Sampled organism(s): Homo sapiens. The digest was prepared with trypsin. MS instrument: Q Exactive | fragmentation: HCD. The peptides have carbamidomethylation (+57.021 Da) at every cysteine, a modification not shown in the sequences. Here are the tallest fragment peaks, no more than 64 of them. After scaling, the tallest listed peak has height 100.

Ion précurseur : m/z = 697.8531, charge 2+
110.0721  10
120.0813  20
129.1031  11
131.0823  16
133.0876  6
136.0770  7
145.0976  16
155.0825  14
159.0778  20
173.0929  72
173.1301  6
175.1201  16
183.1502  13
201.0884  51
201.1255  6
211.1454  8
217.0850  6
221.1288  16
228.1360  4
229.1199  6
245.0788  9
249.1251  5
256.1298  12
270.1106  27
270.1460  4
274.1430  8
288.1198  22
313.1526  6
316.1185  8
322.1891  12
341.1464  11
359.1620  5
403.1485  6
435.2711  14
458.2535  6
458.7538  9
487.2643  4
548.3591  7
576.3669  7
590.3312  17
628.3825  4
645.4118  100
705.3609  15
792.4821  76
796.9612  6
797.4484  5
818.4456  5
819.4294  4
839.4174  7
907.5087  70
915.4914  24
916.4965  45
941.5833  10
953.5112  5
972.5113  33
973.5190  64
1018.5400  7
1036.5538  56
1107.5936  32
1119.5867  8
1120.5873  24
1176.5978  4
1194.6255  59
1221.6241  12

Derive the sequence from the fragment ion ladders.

Taking the precursor at m/z 697.8531 with its charge of 2+, we get a neutral mass of 1393.692 Da.

The y ladder begins at 19.018 (water plus a proton) and is read from the C-terminus:
y1 175.1201: +156.1023 = R
y2 322.1891: +147.0690 = F
y3 435.2711: +113.0820 = L/I
y4 548.3591: +113.0880 = L/I
y5 645.4118: +97.0527 = P
y6 792.4821: +147.0703 = F
y7 907.5087: +115.0266 = D
y8 1036.5538: +129.0451 = E
y9 1107.5936: +71.0398 = A
y10 1194.6255: +87.0319 = S
Spacing between the final y ion and MH+: 200.07 = tentatively A + E, order unknown

Here is the b series, read from the N-terminus and starting from a proton (1.007):
b2 201.0884: +200.0811 = tentatively A + E, order unknown
b3 288.1198: +87.0314 = S
b4 359.1620: +71.0422 = A

That gives [200.0811 Da]SAEDFPLLFR; these steps do not settle the rest. Read L as L or I.

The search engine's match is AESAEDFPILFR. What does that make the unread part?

200.0811 = AE (calculated 200.080)
Total: 1393.688 Da calculated, 1393.692 Da from the precursor.

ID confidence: 99%
Marked peaks:
Imm-F 120.0813
internal SA-CO 131.0823
internal SA 159.0778
a2 173.0929
y1 175.1201
internal PI-CO 183.1502
b2 201.0884
internal PI 211.1454
internal ES 217.0850
internal ED 245.0788
b3-H2O 270.1106
b3 288.1198
internal AED 316.1185
y2 322.1891
b4-H2O 341.1464
b4 359.1620
internal SAED 403.1485
y3 435.2711
y4 548.3591
y5-NH3 628.3825
y5 645.4118
y6 792.4821
y7 907.5087
y8-H2O 1018.5400
y8 1036.5538
y9 1107.5936
y10 1194.6255